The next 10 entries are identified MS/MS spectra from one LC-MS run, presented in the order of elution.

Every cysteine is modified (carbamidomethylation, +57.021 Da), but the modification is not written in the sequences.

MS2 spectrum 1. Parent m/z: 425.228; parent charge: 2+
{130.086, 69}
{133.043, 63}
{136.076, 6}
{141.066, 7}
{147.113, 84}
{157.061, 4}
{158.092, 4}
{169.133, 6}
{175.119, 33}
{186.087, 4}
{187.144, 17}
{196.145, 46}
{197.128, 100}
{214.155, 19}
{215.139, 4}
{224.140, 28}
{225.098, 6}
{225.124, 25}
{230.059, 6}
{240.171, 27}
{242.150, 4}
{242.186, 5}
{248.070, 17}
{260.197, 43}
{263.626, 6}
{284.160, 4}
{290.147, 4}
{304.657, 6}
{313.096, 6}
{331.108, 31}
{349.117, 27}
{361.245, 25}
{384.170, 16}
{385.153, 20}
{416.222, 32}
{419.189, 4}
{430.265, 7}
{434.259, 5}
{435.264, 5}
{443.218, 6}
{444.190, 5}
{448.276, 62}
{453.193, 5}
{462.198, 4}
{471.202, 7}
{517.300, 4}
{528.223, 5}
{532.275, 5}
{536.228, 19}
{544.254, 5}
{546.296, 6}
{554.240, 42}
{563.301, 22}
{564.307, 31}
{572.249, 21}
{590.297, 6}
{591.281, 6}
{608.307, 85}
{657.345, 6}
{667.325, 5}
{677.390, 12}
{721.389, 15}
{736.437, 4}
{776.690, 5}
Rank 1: QLCSTLK 99%
PTMs: only the fixed ones; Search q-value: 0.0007; Protein's organism: Cajanus cajan; Precursor neutral mass: 848.441 Da
Peak annotations: 130.086 [y1-NH3], 133.043 [imm(C(cam))], 147.113 [y1], 187.144 [internal-TL-CO], 197.128 [internal-TL-H2O], 214.155 [a2], 215.139 [internal-TL], 224.140 [b2-H2O], 225.124 [b2-NH3], 230.059 [internal-CS-H2O], 242.150 [b2], 242.186 [y2-H2O], 248.070 [internal-CS], 260.197 [y2], 304.657 [y5^2+], 331.108 [internal-CST-H2O], 349.117 [internal-CST], 361.245 [y3], 384.170 [b3-H2O], 385.153 [b3-NH3], 416.222 [precursor-H2O^2+], 430.265 [y4-H2O], 448.276 [y4], 462.198 [internal-LCST], 471.202 [b4-H2O], 572.249 [b5-H2O], 590.297 [y5-H2O], 591.281 [y5-NH3], 608.307 [y5], 721.389 [y6]

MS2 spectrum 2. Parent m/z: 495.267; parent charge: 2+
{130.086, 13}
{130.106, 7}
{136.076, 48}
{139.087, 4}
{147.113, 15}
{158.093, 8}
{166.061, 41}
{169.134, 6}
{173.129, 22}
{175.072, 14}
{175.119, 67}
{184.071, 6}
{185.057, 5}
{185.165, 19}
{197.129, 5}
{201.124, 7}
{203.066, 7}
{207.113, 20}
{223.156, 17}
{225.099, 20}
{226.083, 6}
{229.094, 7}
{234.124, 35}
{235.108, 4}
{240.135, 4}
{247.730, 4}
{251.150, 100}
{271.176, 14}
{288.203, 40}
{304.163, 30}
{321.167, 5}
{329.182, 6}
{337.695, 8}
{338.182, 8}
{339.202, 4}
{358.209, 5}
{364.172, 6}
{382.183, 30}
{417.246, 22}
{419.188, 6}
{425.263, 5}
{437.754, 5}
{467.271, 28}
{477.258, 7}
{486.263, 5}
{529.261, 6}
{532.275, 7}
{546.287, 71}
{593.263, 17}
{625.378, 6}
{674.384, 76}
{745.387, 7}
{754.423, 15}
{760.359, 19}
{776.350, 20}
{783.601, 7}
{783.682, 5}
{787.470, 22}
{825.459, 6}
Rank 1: DSLKEEIR 99%
PTMs: none; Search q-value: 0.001; Protein's organism: Cajanus cajan; Precursor neutral mass: 988.519 Da
Peak annotations: 158.093 [y1-NH3], 175.072 [a2], 175.119 [y1], 185.057 [b2-H2O], 203.066 [b2], 271.176 [y2-NH3], 288.203 [y2], 329.182 [y5-NH3^2+], 337.695 [y5^2+], 417.246 [y3], 437.754 [y7^2+], 486.263 [precursor-H2O^2+], 529.261 [y4-NH3], 546.287 [y4], 674.384 [y5], 787.470 [y6]

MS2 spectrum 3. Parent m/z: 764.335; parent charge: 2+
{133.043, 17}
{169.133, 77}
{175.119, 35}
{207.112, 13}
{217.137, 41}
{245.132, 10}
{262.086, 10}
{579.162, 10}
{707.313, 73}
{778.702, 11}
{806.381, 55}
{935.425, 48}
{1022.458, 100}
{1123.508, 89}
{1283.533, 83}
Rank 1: LMCTSEVCTAAER 99%
PTMs: only the fixed ones; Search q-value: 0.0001; Protein's organism: Cajanus cajan; Precursor neutral mass: 1526.655 Da
Peak annotations: 133.043 [imm(C(cam))], 175.119 [y1], 217.137 [a2], 245.132 [b2], 262.086 [internal-CT], 707.313 [y6], 806.381 [y7], 935.425 [y8], 1022.458 [y9], 1123.508 [y10], 1283.533 [y11]

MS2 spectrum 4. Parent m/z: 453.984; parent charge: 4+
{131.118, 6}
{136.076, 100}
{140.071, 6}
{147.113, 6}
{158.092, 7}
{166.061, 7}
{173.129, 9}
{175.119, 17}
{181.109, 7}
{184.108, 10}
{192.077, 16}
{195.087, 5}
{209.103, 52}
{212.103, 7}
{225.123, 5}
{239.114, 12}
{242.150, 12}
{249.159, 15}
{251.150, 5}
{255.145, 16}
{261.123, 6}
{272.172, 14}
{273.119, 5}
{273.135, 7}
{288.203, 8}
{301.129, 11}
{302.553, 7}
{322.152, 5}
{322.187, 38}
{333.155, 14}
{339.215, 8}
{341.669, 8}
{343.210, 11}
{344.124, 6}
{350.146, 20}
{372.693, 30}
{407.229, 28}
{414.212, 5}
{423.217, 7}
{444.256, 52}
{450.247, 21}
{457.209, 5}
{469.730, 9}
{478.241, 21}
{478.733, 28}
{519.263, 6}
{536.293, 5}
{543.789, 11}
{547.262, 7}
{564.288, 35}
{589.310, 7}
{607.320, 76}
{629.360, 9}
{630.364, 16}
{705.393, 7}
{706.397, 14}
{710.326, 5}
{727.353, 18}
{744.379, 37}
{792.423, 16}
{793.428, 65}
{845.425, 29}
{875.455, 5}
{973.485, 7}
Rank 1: AHLQNYIQTHYTAPR 99%
PTMs: none; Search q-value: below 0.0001; Protein's organism: Cajanus cajan; Precursor neutral mass: 1811.907 Da
Peak annotations: 136.076 [imm(Y)], 158.092 [y1-NH3], 175.119 [y1], 181.109 [a2], 209.103 [b2], 239.114 [internal-TH], 242.150 [internal-LQ], 251.150 [internal-HL], 255.145 [y2-NH3], 272.172 [y2], 273.135 [internal-HY-CO], 301.129 [internal-HY], 322.187 [b3], 343.210 [y3], 372.693 [y6^2+], 414.212 [y7-H2O^2+], 423.217 [y7^2+], 444.256 [y4], 450.247 [b4], 478.241 [y8-H2O^2+], 478.733 [y8-NH3^2+], 536.293 [a5], 543.789 [y9^2+], 547.262 [b5-NH3], 564.288 [b5], 589.310 [y5-H2O], 607.320 [y5], 710.326 [b6-NH3], 727.353 [b6], 744.379 [y6], 845.425 [y7], 973.485 [y8]

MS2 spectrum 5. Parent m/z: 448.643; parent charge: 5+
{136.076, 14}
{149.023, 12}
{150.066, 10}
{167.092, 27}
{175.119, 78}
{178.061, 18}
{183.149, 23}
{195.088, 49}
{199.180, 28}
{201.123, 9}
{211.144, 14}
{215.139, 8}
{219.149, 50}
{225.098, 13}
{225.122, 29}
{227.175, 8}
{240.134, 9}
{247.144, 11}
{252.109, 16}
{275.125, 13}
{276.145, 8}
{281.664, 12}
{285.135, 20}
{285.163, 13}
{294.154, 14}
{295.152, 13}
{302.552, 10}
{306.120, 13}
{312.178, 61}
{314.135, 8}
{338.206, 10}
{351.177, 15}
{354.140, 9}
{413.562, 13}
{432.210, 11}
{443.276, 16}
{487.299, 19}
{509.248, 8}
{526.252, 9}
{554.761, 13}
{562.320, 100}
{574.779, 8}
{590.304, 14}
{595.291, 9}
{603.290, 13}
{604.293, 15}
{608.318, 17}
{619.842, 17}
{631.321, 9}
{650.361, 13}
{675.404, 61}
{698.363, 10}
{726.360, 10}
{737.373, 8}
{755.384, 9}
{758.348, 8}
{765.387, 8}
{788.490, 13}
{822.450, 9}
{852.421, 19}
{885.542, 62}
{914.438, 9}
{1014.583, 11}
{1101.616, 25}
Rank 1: FVGHGVGTVFHSEPIIIHHR 99%
PTMs: none; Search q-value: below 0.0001; Protein's organism: Cajanus cajan; Precursor neutral mass: 2238.179 Da
Peak annotations: 167.092 [internal-GH-CO], 175.119 [y1], 183.149 [internal-PI-CO], 195.088 [internal-GH], 199.180 [internal-II-CO], 201.123 [internal-TV], 211.144 [internal-PI], 219.149 [a2], 225.098 [internal-HS], 225.122 [y3^2+], 227.175 [internal-II], 247.144 [b2], 252.109 [internal-GHG], 275.125 [internal-HH], 281.664 [y4^2+], 285.135 [internal-FH], 294.154 [internal-VGH], 295.152 [y2-NH3], 312.178 [y2], 314.135 [internal-SEP], 338.206 [y5^2+], 351.177 [internal-VGHG], 354.140 [internal-HSE], 413.562 [y10^3+], 432.210 [y3-NH3], 443.276 [y7^2+], 562.320 [y4], 619.842 [y10^2+], 675.404 [y5], 726.360 [b14^2+], 737.373 [b8-H2O], 755.384 [b8], 788.490 [y6], 885.542 [y7], 1014.583 [y8], 1101.616 [y9]

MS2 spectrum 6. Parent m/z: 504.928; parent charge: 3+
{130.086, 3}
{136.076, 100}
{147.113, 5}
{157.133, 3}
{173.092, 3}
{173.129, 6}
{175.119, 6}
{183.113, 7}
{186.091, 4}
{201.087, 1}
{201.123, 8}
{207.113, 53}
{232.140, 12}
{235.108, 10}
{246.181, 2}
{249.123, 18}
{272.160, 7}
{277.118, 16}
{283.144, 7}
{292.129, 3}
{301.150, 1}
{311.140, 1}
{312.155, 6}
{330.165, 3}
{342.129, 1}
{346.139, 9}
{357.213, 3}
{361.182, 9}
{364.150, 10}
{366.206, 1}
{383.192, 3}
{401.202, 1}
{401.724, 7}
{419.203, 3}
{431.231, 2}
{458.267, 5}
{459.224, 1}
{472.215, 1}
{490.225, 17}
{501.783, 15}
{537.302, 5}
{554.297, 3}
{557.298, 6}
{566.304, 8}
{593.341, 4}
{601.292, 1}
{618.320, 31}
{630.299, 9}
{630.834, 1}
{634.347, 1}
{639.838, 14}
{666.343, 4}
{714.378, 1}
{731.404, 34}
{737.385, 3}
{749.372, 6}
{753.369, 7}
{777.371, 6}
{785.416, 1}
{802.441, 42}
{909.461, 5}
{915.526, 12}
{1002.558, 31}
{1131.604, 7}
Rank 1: AYFESLALKEEGR 99%
PTMs: none; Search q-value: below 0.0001; Protein's organism: Cajanus cajan; Precursor neutral mass: 1511.762 Da
Peak annotations: 136.076 [imm(Y)], 173.129 [internal-SL-CO], 175.119 [y1], 183.113 [internal-SL-H2O], 201.123 [internal-SL], 207.113 [a2], 232.140 [y2], 235.108 [b2], 249.123 [internal-FE-CO], 272.160 [internal-SLA], 277.118 [internal-FE], 283.144 [internal-YF-CO], 301.150 [y5-NH3^2+], 311.140 [internal-YF], 312.155 [internal-ESL-H2O], 330.165 [internal-ESL], 346.139 [internal-FES-H2O], 361.182 [y3], 364.150 [internal-FES], 366.206 [y6^2+], 401.202 [internal-ESLA], 401.724 [y7^2+], 458.267 [y8^2+], 472.215 [y4-H2O], 490.225 [y4], 501.783 [y9^2+], 557.298 [y10-H2O^2+], 566.304 [y10^2+], 601.292 [y5-NH3], 618.320 [y5], 630.834 [y11-H2O^2+], 639.838 [y11^2+], 714.378 [y6-NH3], 731.404 [y6], 785.416 [y7-NH3], 802.441 [y7], 915.526 [y8], 1002.558 [y9], 1131.604 [y10]
Likely co-fragmented peptide: DFRPGGFAEYQVK/3 at m/z 505.25, with 147.113 [y1], 246.181 [y2], 419.203 [b3], 537.302 [y4], 630.299 [b6], 666.343 [y5], 737.385 [y6], 777.371 [b7]

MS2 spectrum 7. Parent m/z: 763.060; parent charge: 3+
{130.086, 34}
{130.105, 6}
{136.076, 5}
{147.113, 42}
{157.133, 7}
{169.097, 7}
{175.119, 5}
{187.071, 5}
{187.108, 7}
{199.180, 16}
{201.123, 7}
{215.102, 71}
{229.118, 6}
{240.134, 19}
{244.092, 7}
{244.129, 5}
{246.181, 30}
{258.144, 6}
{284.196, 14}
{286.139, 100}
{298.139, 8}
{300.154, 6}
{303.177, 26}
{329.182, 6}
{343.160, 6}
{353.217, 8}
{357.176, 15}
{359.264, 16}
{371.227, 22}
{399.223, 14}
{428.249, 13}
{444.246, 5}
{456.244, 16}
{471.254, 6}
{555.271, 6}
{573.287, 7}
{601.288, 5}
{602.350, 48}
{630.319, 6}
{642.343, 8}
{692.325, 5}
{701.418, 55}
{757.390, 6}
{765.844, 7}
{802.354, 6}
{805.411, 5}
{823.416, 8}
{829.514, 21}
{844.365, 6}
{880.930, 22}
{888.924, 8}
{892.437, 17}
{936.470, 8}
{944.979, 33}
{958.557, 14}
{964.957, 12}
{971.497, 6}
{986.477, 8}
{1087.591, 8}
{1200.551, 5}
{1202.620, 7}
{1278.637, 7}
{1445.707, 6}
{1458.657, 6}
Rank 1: VDAIKDSLENDEEKVGADIVK 99%
PTMs: none; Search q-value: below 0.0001; Protein's organism: Cajanus cajan; Precursor neutral mass: 2286.158 Da
Peak annotations: 130.086 [y1-NH3], 147.113 [y1], 187.071 [internal-DA], 187.108 [a2], 201.123 [internal-SL], 215.102 [b2], 229.118 [internal-DI], 244.092 [internal-EN], 244.129 [internal-KD], 246.181 [y2], 258.144 [a3], 286.139 [b3], 300.154 [internal-DAI], 343.160 [internal-VGAD], 357.176 [internal-LEN], 359.264 [y3], 371.227 [a4], 399.223 [b4], 428.249 [internal-DAIK], 444.246 [internal-IKDS], 602.350 [y6], 642.343 [b6], 701.418 [y7], 757.390 [precursor-NH3^3+], 823.416 [y15^2+], 829.514 [y8], 880.930 [y16^2+], 936.470 [y17-NH3^2+], 944.979 [y17^2+], 958.557 [y9], 964.957 [b18^2+], 971.497 [b9], 1087.591 [y10], 1202.620 [y11], 1445.707 [y13], 1458.657 [b13]

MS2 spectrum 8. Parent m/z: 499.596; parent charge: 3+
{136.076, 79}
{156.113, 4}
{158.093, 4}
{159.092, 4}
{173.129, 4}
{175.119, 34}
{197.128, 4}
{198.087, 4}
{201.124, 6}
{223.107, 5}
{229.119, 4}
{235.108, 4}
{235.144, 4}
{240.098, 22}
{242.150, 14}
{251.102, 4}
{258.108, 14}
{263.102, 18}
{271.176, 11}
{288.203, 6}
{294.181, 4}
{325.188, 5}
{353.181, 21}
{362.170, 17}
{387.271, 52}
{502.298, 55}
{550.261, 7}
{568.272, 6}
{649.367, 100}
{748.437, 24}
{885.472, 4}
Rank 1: EQIQSYVFDVIR 99%
PTMs: none; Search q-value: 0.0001; Protein's organism: Cajanus cajan; Precursor neutral mass: 1495.766 Da
Peak annotations: 136.076 [imm(Y)], 158.093 [y1-NH3], 175.119 [y1], 223.107 [internal-SY-CO], 235.108 [internal-FD-CO], 240.098 [b2-H2O], 242.150 [internal-QI], 251.102 [internal-SY], 258.108 [b2], 263.102 [internal-FD], 271.176 [y2-NH3], 288.203 [y2], 325.188 [y5^2+], 353.181 [b3-H2O], 362.170 [internal-VFD], 387.271 [y3], 502.298 [y4], 568.272 [b5-H2O], 649.367 [y5], 748.437 [y6]

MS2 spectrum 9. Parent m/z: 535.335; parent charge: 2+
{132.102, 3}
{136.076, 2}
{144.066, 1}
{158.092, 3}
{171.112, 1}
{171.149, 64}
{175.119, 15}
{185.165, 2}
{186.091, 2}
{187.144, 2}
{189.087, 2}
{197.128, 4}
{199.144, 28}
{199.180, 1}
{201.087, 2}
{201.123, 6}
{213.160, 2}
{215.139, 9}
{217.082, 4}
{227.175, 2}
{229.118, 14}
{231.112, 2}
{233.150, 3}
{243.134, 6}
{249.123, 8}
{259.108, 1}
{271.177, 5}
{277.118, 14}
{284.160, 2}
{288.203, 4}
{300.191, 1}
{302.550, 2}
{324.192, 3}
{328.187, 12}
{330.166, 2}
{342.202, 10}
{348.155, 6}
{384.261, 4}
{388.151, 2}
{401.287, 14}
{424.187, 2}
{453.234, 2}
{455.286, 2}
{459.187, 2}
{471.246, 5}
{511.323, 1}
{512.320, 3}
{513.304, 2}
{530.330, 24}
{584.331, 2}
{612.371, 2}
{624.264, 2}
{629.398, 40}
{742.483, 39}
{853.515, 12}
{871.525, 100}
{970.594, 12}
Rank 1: VVEIVELLR 99%
PTMs: none; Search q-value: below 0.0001; Protein's organism: Cajanus cajan; Precursor neutral mass: 1068.655 Da
Peak annotations: 158.092 [y1-NH3], 171.149 [a2], 175.119 [y1], 185.165 [internal-IV-CO], 199.144 [b2], 199.180 [internal-LL-CO], 201.123 [internal-VE-CO], 213.160 [internal-IV], 215.139 [internal-EI-CO], 227.175 [internal-LL], 229.118 [internal-VE], 243.134 [internal-EI], 271.177 [y2-NH3], 288.203 [y2], 300.191 [a3], 324.192 [internal-VEI-H2O], 328.187 [b3], 342.202 [internal-VEI], 384.261 [y3-NH3], 401.287 [y3], 455.286 [internal-IVEL], 471.246 [internal-EIVE], 512.320 [y4-H2O], 513.304 [y4-NH3], 530.330 [y4], 612.371 [y5-NH3], 629.398 [y5], 742.483 [y6], 853.515 [y7-H2O], 871.525 [y7], 970.594 [y8]

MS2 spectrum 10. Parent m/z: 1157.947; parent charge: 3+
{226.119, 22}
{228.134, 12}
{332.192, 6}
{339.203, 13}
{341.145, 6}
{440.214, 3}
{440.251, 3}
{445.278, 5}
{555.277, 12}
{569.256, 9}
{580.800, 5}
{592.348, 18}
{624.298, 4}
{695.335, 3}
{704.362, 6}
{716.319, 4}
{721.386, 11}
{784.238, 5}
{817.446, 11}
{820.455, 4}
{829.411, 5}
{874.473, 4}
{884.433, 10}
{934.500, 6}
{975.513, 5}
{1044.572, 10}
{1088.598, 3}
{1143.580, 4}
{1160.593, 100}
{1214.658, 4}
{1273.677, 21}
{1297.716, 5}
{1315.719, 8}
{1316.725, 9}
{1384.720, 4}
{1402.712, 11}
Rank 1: VQIKFEEGIIGTPQLTDSLEIPENVEFLGQK 90%
PTMs: none; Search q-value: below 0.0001; Protein's organism: Cajanus cajan; Precursor neutral mass: 3470.819 Da
Peak annotations: 226.119 [internal-PQ], 228.134 [b2], 332.192 [y3], 339.203 [internal-PQL], 341.145 [internal-PEN], 440.214 [internal-PENV], 440.251 [internal-TPQL], 445.278 [y4], 555.277 [internal-PQLTD], 569.256 [internal-PENVE], 580.800 [y10^2+], 592.348 [y5], 704.362 [y6-NH3], 716.319 [internal-PENVEF], 721.386 [y6], 820.455 [y7], 874.473 [b7], 934.500 [y8], 1044.572 [b9], 1160.593 [y10], 1273.677 [y11], 1297.716 [b12-H2O], 1315.719 [b12], 1316.725 [b12 13C], 1384.720 [y12-H2O], 1402.712 [y12]

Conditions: The origin of the sample is Cajanus cajan. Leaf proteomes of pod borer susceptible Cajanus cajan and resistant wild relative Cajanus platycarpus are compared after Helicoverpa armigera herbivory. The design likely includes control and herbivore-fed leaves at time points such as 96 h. Experimental condition: material: leaf. Protease used: trypsin. For these measurements the instrument was Q Exactive HF.